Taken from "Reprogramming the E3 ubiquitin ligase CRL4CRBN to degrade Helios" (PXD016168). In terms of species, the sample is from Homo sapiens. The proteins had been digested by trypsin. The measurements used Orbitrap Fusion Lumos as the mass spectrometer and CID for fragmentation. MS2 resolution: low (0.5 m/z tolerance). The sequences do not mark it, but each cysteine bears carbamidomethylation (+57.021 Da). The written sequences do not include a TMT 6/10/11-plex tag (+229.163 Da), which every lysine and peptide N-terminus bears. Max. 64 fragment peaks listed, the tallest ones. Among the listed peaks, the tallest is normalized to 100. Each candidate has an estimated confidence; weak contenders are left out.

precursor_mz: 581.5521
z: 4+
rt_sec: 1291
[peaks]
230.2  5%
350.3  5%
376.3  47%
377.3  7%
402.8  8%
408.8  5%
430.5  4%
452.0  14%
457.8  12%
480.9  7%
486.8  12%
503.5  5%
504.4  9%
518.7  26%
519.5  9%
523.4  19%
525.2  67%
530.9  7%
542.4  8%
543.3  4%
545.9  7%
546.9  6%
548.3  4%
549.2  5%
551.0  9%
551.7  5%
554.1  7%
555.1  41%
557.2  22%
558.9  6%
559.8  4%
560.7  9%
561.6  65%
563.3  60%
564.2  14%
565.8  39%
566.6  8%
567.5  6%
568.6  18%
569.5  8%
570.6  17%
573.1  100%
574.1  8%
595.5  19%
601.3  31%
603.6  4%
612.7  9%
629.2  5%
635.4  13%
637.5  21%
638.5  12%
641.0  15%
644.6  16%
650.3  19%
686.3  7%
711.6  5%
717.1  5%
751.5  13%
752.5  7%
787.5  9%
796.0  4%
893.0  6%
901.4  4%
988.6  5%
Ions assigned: y1 +K 376.3, y2 +F 523.4, y4 +GG 637.5, y5 +N 751.5, y8 2+ +M[Oxidation]SD 551.0, y14 3+ 561.6, b10 2+ 612.7, b11 3+ +M[Oxidation] 457.8, b12 3+ +S 486.8, b13 3+ +D 525.2, b14 3+ +N 563.3, b16 3+ +GG 601.3, b17 3+ +F 650.3, y1 13C 377.3, y5 13C 752.5
Peptide matches:
#1 RAPSSVAHTSM[Oxidation]SDNGGFK	98%
Formula: C92[13C]8H161N27[15N]2O32S; Theoretical neutral mass: 2322.1792 Da; Precursor error: +0.0 ppm; Matched intensity: 41%; Neutral mass: 2322.179 Da; Residues the ladder does not order: R1-S4, S5-S10